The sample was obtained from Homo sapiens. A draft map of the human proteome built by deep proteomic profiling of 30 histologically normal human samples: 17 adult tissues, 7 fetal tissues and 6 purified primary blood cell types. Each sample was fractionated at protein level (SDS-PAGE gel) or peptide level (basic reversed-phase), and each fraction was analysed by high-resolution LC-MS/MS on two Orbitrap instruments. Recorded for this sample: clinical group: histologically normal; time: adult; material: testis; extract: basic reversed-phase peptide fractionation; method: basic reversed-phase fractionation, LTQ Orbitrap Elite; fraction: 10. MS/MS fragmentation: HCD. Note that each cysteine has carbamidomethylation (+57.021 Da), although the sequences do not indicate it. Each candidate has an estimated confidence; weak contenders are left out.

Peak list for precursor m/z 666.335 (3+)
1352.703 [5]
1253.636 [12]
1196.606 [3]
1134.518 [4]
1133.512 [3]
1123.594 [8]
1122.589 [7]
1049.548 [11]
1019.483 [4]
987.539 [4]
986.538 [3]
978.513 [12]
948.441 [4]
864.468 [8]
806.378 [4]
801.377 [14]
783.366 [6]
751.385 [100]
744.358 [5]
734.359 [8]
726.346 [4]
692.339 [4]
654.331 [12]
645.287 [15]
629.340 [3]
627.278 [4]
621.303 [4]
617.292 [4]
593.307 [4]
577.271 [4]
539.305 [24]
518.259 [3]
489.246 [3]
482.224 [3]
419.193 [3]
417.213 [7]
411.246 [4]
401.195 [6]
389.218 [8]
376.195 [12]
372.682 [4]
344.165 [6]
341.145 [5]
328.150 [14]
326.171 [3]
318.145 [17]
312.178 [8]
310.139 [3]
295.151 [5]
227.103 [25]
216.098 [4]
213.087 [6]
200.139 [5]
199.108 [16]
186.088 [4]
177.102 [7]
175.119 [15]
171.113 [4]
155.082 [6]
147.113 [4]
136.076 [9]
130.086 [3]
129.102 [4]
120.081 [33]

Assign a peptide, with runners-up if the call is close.
PETPGYVGFANLPN[+0.9840]QVHR (prob. 90%) / PETPGYVGFANLPNQ[+0.9840]VHR (prob. 10%)

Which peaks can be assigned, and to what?
751.385 [y6] | 120.081 [imm(F)] | 227.103 [b2] | 539.305 [y4] | 318.145 [int(PGY)] | 199.108 [a2] | 645.287 [b6] | 175.119 [y1] | 801.377 [b8] | 328.150 [b3] | 978.513 [y8] | 376.195 [y6^2] | 1253.636 [y11] | 654.331 [y5] | 1049.548 [y9] | 136.076 [imm(Y)] | 312.178 [y2] | 864.468 [y7] | 734.359 [y6-NH3] | 417.213 [int(PGYV)] | 213.087 [int(PN[+0.9840])] | 783.366 [b8-H2O] | 155.082 [int(PG)] | 295.151 [y2-NH3] | 1352.703 [y12] | 341.145 [int(PN[+0.9840]Q)] | 744.358 [b7] | 1019.483 [b10] | 948.441 [b9] | 186.088 [int(AN)] | 726.346 [b7-H2O] | 411.246 [y3] | 621.303 [int(PGYVGF)] | 577.271 [int(PN[+0.9840]QVH)] | 627.278 [b6-H2O] | 617.292 [a6] | 482.224 [b5] | 310.139 [b3-H2O] | 419.193 [int(TPGY)] | 326.171 [int(LPN[+0.9840])] | 1196.606 [y10]

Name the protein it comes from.
Septin-2 (SEPTIN2, Q15019), residues 12 to 29.

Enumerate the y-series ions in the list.
y1, y2, y3, y4, y5, y6, y7, y8, y9, y10, y11 and y12.